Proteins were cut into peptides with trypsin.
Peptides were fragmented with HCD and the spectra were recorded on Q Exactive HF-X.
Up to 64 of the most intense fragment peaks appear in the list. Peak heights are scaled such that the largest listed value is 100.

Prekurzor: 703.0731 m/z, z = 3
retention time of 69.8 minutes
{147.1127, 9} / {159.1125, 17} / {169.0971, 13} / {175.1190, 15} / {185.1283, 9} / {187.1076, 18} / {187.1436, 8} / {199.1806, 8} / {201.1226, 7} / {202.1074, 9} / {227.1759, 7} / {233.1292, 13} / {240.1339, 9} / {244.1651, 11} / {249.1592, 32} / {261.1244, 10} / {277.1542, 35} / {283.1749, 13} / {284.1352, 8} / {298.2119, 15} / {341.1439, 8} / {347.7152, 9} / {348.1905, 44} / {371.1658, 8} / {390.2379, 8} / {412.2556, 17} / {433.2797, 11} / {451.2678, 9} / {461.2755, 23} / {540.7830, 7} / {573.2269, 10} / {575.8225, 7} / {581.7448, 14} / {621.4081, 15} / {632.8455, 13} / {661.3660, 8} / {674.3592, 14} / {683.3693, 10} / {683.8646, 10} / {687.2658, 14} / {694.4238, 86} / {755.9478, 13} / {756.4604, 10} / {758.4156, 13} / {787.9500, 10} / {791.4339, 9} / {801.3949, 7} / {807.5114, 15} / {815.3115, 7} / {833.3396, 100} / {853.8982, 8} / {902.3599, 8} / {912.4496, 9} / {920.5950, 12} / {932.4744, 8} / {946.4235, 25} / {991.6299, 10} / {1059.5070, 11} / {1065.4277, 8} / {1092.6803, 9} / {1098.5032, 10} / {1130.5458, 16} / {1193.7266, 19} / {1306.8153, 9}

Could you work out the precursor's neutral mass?
It is 2106.197 Da, since (m/z − 1.00728) × 3 gives that value.

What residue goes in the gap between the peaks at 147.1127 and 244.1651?
The difference is 97.0524, which corresponds to proline (P), residue mass 97.0528.

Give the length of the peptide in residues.
21 residues.

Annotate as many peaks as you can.
m/z 694.4238: y7
m/z 1193.7266: y12
m/z 187.1076: b2
m/z 412.2556: y4
m/z 159.1125: a2
m/z 807.5114: y8
m/z 298.2119: internal ALI
m/z 283.1749: internal PGK
m/z 169.0971: b2-H2O
m/z 920.5950: y9
m/z 244.1651: y2
m/z 991.6299: y10
m/z 1092.6803: y11
m/z 347.7152: y7++
m/z 1306.8153: y13
m/z 147.1127: y1
m/z 240.1339: b3-H2O
m/z 451.2678: internal PGKPA
m/z 801.3949: b8

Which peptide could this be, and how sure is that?
VSADSDIIITTALIPGKPAPK
Match probability: 0.99
Could also be: none close

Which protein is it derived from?
proton-translocating NAD(P)(+) transhydrogenase (Esi_0072_0041, D8LSE0), residues 221 to 241.

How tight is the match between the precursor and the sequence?
Taking 703.0718 as the calculated m/z, the error equals +1.8 ppm.